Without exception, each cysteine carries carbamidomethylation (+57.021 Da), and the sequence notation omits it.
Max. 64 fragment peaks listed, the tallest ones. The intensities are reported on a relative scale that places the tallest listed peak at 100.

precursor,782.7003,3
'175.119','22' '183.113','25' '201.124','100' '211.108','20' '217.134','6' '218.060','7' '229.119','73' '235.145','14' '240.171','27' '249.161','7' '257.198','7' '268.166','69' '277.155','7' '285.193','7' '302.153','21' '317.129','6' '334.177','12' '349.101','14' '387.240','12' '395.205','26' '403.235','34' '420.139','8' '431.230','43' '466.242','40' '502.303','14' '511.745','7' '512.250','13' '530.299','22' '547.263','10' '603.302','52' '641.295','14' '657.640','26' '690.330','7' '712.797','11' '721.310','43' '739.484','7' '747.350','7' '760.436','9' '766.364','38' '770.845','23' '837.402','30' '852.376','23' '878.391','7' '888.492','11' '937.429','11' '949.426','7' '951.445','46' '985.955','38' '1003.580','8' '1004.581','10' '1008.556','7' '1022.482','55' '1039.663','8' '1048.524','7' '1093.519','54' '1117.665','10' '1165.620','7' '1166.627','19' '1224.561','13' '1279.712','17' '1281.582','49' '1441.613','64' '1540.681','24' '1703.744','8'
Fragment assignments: {"175.119": "y1", "395.205": "y3", "466.242": "y4", "603.302": "y5", "302.153": "y5(2+)", "766.364": "y6", "837.402": "y7", "951.445": "y8", "1022.482": "y9", "511.745": "y9(2+)", "1093.519": "y10", "547.263": "y10(2+)", "1224.561": "y11", "1281.582": "y12", "641.295": "y12(2+)", "1441.613": "y13", "721.310": "y13(2+)", "1540.681": "y14", "770.845": "y14(2+)", "1703.744": "y15", "852.376": "y15(2+)", "937.429": "y17(2+)", "985.955": "y18(2+)", "657.640": "y18(3+)", "229.119": "b2", "712.797": "y13-NH3(2+)", "211.108": "b2-H2O", "512.250": "b5-H2O", "201.124": "a2", "218.060": "CG internal", "249.161": "LY-CO internal", "268.166": "PGL internal", "277.155": "LY internal", "317.129": "VCG internal", "334.177": "GLY internal", "349.101": "CGM internal", "420.139": "CGMA internal", "431.230": "PGLY internal", "530.299": "PGLYV internal", "690.330": "PGLYVC internal"}
Peptide candidates:
  EVFPGLYVCGMAANAYHAGYR (prob. 0.99)
Mods: only the fixed ones
Chemical formula: C106H152N28O29S2
Calculated mass: 2345.0721 Da
Error: +3.0 ppm
Bond coverage: 17 of 20
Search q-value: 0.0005
From protein: Thiamine thiazole synthase (thi4, Q6LXJ8)
Precursor neutral mass: 2345.079 Da

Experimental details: The material is from Methanococcus maripaludis. Sample conditions: strain: JJ (DSM 2067); genome: CP026606; material: cells; medium: McSe medium. The protease used was trypsin. MS/MS on Q Exactive, fragmentation by HCD.